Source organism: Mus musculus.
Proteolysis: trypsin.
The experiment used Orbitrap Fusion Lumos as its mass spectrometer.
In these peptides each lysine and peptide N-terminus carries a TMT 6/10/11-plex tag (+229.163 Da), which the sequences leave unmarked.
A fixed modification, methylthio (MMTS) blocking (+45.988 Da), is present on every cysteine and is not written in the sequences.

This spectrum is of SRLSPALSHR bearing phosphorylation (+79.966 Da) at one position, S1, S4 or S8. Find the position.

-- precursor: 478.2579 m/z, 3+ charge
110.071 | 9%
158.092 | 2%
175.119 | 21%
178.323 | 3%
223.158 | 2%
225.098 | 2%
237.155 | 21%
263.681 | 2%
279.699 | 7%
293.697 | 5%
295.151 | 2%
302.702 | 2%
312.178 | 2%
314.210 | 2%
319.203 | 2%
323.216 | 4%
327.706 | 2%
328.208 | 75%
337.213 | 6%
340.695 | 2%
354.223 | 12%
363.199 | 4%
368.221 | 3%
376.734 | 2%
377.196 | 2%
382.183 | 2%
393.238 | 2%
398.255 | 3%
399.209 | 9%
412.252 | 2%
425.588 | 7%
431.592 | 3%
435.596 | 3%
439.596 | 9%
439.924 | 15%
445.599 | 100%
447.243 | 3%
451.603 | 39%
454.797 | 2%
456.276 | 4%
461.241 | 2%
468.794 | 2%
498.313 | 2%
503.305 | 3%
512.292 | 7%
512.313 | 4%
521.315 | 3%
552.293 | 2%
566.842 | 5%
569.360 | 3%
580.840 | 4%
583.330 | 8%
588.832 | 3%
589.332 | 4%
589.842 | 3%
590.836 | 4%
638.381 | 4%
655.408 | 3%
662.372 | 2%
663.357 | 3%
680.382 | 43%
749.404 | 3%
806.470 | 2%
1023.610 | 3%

Site assignment: S4 (SRLS(ph)PALSHR). Putting the modification on S4 matches b2^2 at 237.155 and b3^2 at 293.697; putting it on S1 does not. Compatible with y3 at 399.209, y5 at 583.330 and y6 at 680.382: S4. Not compatible: S8.

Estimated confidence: 99%
Assignments:
110.071  imm. H
158.092  y1-NH3
175.119  y1
225.098  int. SH
237.155  b2^2
293.697  b3^2
295.151  y2-NH3
312.178  y2
328.208  b4-H3PO4^2
340.695  y6^2
376.734  b5-H3PO4^2
377.196  b4^2
382.183  y3-NH3
399.209  y3
412.252  b6-H3PO4^2
445.599  parent-H3PO4^3
456.276  b2-NH3
461.241  b6^2
468.794  b7-H3PO4^2
512.292  y4
512.313  b8-H3PO4^2
552.293  b8-H2O^2
569.360  b3-NH3
580.840  b9-H3PO4^2
583.330  y5
655.408  b4-H3PO4
662.372  y6-H2O
663.357  y6-NH3
680.382  y6
749.404  y7-H3PO4
1023.610  b8-H3PO4